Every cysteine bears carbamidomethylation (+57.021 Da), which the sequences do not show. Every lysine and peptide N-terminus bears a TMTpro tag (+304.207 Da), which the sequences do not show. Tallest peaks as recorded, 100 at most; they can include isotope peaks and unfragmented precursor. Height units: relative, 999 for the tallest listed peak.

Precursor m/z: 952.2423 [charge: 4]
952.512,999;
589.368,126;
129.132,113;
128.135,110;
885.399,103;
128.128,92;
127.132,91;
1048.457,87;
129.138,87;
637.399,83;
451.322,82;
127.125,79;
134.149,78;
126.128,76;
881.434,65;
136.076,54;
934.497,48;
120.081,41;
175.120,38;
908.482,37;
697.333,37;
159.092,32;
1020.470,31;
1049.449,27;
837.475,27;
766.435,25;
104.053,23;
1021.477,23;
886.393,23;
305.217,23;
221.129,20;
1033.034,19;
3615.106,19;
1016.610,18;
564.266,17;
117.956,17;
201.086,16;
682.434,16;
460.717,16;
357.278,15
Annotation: imm. M 104.053 | imm. F 120.081 | tag reporter 126.128 | tag reporter 127.125 | tag reporter 127.132 | tag reporter 128.128 | tag reporter 128.135 | tag reporter 129.132 | tag reporter 129.138 | tag reporter 134.149 | imm. Y 136.076 | imm. W 159.092 | internal AE 201.086 | intact tag 305.217 | y1 451.322 | y2 637.399 | b3 697.333 | y3 766.435 | y4 837.475 | b5 885.399 | a6 1020.470 | a6 isotope 1021.477 | b13++ 1033.034 | b6 1048.457
Assignment: MTCMGYPGTTLDKVELDAETFAEWK (prob. 90%)
Modified residues: only the fixed ones
Elemental formula: C151[13C]21H268N32[15N]6O51S3
Mass error: +4.4 ppm
Cleavages seen: 8 of 24
Taxon: Mus musculus

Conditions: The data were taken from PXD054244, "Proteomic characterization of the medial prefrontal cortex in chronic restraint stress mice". The specimen is from Mus musculus. Experimental condition: material: medial prefrontal cortex. Enzyme: trypsin. The spectra were recorded on Orbitrap Fusion Lumos.